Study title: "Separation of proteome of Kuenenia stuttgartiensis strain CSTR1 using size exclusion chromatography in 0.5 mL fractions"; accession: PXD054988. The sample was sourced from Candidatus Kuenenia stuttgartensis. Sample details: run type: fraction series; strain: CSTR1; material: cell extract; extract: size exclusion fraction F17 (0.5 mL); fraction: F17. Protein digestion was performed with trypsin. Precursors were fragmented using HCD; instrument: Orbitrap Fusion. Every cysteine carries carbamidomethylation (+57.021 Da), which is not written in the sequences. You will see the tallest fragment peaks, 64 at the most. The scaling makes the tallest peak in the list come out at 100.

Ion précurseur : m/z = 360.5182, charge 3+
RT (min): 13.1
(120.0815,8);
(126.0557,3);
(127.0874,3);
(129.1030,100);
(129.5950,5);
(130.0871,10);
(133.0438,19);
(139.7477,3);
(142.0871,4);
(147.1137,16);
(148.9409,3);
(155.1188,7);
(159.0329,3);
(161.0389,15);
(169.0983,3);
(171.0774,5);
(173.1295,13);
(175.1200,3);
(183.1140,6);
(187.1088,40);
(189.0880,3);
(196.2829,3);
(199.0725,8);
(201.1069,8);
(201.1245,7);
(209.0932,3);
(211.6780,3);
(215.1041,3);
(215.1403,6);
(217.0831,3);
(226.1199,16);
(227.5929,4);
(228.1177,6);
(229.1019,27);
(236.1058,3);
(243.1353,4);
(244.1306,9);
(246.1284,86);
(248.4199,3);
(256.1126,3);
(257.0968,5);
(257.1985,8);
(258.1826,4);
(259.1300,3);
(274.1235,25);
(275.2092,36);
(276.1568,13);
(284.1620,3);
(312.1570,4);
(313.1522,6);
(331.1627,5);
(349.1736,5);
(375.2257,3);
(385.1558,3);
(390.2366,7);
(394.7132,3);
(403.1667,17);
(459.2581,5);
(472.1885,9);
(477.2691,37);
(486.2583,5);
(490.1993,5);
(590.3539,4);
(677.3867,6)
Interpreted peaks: 147.1137 = y1; 275.2092 = y2; 390.2366 = y3; 477.2691 = y4; 590.3539 = y5; 677.3867 = y6; 274.1235 = b2; 403.1667 = b3; 490.1993 = b4; 129.1030 = y1-H2O; 130.0871 = y1-NH3; 257.1985 = y2-H2O; 258.1826 = y2-NH3; 129.5950 = y2-NH3^2+; 187.1088 = y3-NH3^2+; 459.2581 = y4-H2O; 394.7132 = y7-H2O^2+; 256.1126 = b2-H2O; 385.1558 = b3-H2O; 472.1885 = b4-H2O; 133.0438 = a1; 246.1284 = a2; 173.1295 = internal SI-CO; 183.1140 = internal SI-H2O; 189.0880 = internal ES-CO; 199.0725 = internal ES-H2O; 201.1245 = internal SI; 215.1403 = internal IE-CO; 217.0831 = internal ES; 243.1353 = internal IE; 244.1306 = internal DK; 313.1522 = internal SDK-H2O; 331.1627 = internal SDK
Best hit: CIESISDKK [confident]
Formula: C44H78N12O17S; Intensity explained: 74%; Bonds covered: 7 of 8; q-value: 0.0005; Precursor neutral mass: 1078.533 Da; Stretches of unproven order: C1-I2